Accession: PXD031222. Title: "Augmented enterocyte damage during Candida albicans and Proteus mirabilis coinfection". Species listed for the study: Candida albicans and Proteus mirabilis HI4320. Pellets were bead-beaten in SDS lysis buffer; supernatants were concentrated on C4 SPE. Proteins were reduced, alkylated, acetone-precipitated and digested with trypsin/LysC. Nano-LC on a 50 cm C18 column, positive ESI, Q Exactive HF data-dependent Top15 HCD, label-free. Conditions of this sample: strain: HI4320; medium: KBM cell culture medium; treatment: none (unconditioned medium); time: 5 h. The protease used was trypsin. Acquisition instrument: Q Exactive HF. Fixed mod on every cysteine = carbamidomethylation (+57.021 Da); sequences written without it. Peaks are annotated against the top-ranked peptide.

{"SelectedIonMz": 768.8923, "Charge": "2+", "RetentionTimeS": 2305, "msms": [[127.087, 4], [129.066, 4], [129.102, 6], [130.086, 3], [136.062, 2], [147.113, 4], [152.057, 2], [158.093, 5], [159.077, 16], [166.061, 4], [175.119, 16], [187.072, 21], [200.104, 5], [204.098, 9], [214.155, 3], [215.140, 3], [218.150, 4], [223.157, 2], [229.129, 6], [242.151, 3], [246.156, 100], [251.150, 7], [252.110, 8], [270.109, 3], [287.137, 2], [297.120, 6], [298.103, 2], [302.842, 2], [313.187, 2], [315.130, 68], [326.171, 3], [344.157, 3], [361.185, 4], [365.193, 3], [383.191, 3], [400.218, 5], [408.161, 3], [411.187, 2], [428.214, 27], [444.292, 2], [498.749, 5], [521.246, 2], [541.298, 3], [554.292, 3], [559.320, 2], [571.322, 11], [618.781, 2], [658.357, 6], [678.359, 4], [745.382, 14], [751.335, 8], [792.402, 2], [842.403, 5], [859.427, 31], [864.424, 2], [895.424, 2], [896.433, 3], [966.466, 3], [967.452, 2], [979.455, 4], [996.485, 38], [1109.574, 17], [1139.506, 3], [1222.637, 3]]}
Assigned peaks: 175.119 [y1 +R], 246.156 [y2 +A], 361.185 [y3 +D], 571.322 [y5 +PI], 658.357 [y6 +S], 745.382 [y7 +S], 859.427 [y8 +N], 996.485 [y9 +H], 498.749 [y9^2], 1109.574 [y10 +I], 187.072 [b2 +DA], 315.130 [b3 +Q], 428.214 [b4 +I], 541.298 [b5 +I], 678.359 [b6 +H], 792.402 [b7 +N], 966.466 [b9 +SS], 158.093 [y1-NH3], 229.129 [y2-NH3], 344.157 [y3-NH3], 554.292 [y5-NH3], 842.403 [y8-NH3], 979.455 [y9-NH3], 297.120 [b3-H2O], 298.103 [b3-NH3], 411.187 [b4-NH3], 159.077 [a2], 287.137 [a3], 400.218 [a4], 200.104 [int(AQ)], 214.155 [int(QI-CO)], 223.157 [int(IH-CO)], 242.151 [int(QI)], 251.150 [int(IH)], 252.110 [int(HN)], 313.187 [int(AQI)], 326.171 [int(PID)], 365.193 [int(IHN)]
Leading candidate: DAQIIHNSSPIDAR (0.99)
Chemical formula: C64H105N21O23
Calculated mass: 1535.7692 Da
Intensity explained: 84%
Bond coverage: 11 of 13
Protein's organism: Proteus mirabilis
Observed mass: 1535.770 Da
Order not fixed by the main ion series: D1-A2, P10-I11